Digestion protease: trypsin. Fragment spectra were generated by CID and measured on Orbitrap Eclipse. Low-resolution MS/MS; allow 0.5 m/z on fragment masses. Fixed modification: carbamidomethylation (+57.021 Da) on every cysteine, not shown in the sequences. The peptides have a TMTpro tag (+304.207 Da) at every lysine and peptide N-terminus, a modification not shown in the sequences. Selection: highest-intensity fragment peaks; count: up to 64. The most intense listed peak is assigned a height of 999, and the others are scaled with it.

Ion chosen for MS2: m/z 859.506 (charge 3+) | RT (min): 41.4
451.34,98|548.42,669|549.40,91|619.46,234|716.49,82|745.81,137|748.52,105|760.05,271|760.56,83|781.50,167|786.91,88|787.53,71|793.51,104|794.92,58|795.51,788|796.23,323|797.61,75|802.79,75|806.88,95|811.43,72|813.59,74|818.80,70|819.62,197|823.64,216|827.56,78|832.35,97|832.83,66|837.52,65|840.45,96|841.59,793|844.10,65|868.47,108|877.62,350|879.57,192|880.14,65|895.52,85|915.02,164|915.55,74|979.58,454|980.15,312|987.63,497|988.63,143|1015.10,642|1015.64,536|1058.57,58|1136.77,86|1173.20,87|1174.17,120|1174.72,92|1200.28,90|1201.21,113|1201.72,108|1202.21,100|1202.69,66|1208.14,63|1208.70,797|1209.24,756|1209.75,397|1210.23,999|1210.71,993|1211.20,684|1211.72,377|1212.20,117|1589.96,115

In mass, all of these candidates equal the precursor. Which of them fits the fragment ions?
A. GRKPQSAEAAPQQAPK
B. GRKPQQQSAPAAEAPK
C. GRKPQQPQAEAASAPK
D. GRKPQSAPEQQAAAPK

It is B, GRKPQQQSAPAAEAPK. Matched ions (b and y): 8 for A, 17 for B, 6 for C and 7 for D.

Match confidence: 99%
Fragment matches: 451.34 = y1, 548.42 = y2, 549.40 = y2 13C, 619.46 = y3, 716.49 = b7++, 748.52 = y4, 760.05 = b8++, 795.51 = b9++, 819.62 = y5, 844.10 = b10++, 879.57 = b11++, 915.02 = b12++, 979.58 = b13++, 987.63 = y7, 988.63 = y7 13C, 1015.10 = b14++, 1058.57 = y8, 1589.96 = b9